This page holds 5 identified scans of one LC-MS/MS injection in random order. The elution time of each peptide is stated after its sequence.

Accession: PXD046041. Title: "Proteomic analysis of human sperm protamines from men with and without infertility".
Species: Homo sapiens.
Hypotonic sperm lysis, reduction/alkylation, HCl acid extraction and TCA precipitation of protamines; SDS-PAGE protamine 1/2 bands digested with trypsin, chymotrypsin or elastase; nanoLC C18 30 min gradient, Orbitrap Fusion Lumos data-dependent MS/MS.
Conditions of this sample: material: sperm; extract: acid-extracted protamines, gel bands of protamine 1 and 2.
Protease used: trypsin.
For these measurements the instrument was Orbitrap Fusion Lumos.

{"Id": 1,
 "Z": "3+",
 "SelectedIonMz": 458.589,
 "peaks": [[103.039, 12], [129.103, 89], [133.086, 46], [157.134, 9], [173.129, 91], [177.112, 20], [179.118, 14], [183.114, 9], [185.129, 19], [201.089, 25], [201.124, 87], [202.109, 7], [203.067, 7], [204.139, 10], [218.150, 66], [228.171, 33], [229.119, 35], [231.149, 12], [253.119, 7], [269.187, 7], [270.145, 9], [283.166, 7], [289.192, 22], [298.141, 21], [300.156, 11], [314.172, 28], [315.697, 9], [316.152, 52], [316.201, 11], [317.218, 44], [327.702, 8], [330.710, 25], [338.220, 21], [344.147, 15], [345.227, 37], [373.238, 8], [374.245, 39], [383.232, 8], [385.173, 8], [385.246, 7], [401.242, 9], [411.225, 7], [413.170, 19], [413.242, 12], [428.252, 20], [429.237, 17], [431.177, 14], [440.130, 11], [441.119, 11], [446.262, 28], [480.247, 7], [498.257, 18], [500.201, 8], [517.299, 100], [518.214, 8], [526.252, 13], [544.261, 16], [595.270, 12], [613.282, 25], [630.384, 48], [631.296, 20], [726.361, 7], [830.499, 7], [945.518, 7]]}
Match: SLDLDSIIAEVKA (0.99)
Peak assignments: 218.150 y2, 317.218 y3, 446.262 y4, 517.299 y5, 630.384 y6, 315.697 y6++, 830.499 y8, 945.518 y9, 201.124 b2, 316.152 b3, 429.237 b4, 544.261 b5, 631.296 b6, 428.252 y4-H2O, 183.114 b2-H2O, 298.141 b3-H2O, 411.225 b4-H2O, 526.252 b5-H2O, 613.282 b6-H2O, 726.361 b7-H2O, 173.129 a2, 401.242 a4, 157.134 internal IA-CO, 185.129 internal IA, 201.089 internal AE, 203.067 internal DS, 228.171 internal VK, 229.119 internal LD, 300.156 internal AEV, 314.172 internal IAE, 344.147 internal DLD, 385.246 internal SIIA, 413.242 internal IAEV, 431.177 internal DLDS
tR = 24.3 min

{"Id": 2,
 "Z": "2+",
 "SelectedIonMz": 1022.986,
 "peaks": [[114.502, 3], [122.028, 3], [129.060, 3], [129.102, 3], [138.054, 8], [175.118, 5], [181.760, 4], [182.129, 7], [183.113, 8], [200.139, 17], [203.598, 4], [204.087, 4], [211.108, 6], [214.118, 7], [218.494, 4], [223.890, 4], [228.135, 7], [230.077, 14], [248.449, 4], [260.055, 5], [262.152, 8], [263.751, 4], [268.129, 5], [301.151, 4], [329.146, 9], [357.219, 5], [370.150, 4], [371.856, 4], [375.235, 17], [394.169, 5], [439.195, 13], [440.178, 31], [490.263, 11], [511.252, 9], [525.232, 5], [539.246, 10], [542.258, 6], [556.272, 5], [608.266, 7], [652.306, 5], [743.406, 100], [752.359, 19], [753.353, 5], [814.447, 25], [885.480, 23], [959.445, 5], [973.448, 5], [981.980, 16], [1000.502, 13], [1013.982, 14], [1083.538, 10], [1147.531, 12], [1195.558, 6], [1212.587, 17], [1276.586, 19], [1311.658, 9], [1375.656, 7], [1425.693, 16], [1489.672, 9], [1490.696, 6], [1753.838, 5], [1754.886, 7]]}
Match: QVGGDVNVEM[+15.9949]DAAPGVDLSR (0.99)
Peak assignments: 175.118 y1, 262.152 y2, 375.235 y3, 490.263 y4, 743.406 y7, 814.447 y8, 885.480 y9, 1000.502 y10, 1147.531 y11, 1276.586 y12, 1375.656 y13, 228.135 b2, 556.272 b6, 1083.538 y11-CH4SO, 1212.587 y12-CH4SO, 1311.658 y13-CH4SO, 1425.693 y14-CH4SO, 1753.838 y18-CH4SO, 211.108 b2-NH3, 268.129 b3-NH3, 439.195 b5-H2O, 440.178 b5-NH3, 539.246 b6-NH3, 652.306 b7-H2O, 752.359 b8-NH3, 200.139 a2, 1013.982 parent-H2O++, 214.118 internal VN, 230.077 internal GGD, 329.146 internal DVN
tR = 20.6 min

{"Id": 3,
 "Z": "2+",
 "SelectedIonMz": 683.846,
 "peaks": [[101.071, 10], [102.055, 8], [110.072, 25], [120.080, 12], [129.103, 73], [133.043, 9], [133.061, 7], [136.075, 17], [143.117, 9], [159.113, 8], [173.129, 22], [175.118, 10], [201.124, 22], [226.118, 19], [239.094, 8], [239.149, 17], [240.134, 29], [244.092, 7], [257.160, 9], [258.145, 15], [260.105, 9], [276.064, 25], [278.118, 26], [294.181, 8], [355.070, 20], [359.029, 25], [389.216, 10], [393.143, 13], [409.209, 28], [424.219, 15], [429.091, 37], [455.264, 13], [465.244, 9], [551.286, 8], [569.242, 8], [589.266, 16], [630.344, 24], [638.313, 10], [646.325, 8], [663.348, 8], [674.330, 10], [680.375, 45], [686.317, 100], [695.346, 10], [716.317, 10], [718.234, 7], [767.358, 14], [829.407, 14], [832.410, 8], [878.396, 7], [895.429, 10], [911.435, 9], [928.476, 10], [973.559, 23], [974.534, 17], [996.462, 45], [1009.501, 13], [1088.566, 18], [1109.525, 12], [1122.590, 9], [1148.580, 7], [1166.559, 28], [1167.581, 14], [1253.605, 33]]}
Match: ISGLTQESGPYKS (0.99)
Peak assignments: 551.286 y5, 638.313 y6, 767.358 y7, 895.429 y8, 996.462 y9, 1166.559 y11, 1253.605 y12, 201.124 b2, 258.145 b3, 878.396 y8-NH3, 240.134 b3-H2O, 173.129 a2, 389.216 internal PYK, 101.071 imm Q, 102.055 imm E, 136.075 imm Y
tR = 16.7 min

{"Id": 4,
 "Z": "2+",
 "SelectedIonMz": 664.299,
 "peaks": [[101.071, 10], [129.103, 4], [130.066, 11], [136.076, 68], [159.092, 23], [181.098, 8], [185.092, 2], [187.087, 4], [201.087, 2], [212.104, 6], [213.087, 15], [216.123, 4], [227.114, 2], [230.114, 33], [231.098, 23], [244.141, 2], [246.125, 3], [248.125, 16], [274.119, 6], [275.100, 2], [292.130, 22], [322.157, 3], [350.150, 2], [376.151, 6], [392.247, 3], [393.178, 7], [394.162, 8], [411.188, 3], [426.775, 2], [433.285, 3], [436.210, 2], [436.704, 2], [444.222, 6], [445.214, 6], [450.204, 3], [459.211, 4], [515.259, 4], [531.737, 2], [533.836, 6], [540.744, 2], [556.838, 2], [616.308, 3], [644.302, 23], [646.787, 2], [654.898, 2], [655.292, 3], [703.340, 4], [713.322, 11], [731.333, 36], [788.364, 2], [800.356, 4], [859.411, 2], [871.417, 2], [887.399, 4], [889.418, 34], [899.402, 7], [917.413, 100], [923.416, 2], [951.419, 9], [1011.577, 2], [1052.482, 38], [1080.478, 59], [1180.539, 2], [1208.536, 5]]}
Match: SRAEAESWYQT (0.99)
Peak assignments: 248.125 y2, 411.188 y3, 244.141 b2, 444.222 b4, 515.259 b5, 644.302 b6, 731.333 b7, 917.413 b8, 459.211 b8++, 1080.478 b9, 540.744 b9++, 1208.536 b10, 230.114 y2-H2O, 231.098 y2-NH3, 393.178 y3-H2O, 394.162 y3-NH3, 227.114 b2-NH3, 713.322 b7-H2O, 899.402 b8-H2O, 450.204 b8-H2O++, 531.737 b9-H2O++, 616.308 a6, 703.340 a7, 889.418 a8, 1052.482 a9, 1180.539 a10, 655.292 parent-H2O++, 201.087 internal AE, 246.125 internal SW-CO, 274.119 internal SW, 292.130 internal YQ, 322.157 internal WY-CO, 350.150 internal WY, 101.071 imm Q, 136.076 imm Y, 159.092 imm W
tR = 18.2 min

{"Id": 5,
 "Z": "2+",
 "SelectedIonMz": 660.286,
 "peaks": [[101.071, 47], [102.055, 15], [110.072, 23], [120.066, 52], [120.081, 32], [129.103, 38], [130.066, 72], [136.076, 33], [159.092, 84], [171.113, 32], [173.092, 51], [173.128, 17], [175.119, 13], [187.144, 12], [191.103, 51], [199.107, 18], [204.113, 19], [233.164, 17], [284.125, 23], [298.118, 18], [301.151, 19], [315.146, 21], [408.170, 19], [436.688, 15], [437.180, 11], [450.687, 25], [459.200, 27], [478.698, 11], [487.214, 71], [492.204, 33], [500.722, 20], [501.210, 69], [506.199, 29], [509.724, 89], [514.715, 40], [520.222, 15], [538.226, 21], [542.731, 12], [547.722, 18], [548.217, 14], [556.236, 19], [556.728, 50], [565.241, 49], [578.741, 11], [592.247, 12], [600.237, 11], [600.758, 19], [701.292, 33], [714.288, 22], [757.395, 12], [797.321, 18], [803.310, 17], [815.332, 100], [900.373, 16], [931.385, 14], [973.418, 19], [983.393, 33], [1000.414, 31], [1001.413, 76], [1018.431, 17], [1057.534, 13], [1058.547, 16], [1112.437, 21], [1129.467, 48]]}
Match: TPSDHYNWQAT (0.99)
Peak assignments: 120.066 y1, 191.103 y2, 199.107 b2, 538.226 b5, 701.292 b6, 815.332 b7, 408.170 b7++, 1001.413 b8, 501.210 b8++, 1129.467 b9, 565.241 b9++, 600.758 b10++, 102.055 y1-H2O, 173.092 y2-H2O, 301.151 y3-H2O, 797.321 b7-H2O, 983.393 b8-H2O, 492.204 b8-H2O++, 1112.437 b9-NH3, 556.236 b9-H2O++, 556.728 b9-NH3++, 592.247 b10-NH3++, 171.113 a2, 973.418 a8, 315.146 internal WQ, 437.180 internal PSDH, 714.288 internal PSDHYN, 101.071 imm Q, 110.072 imm H, 136.076 imm Y, 159.092 imm W
tR = 17.3 min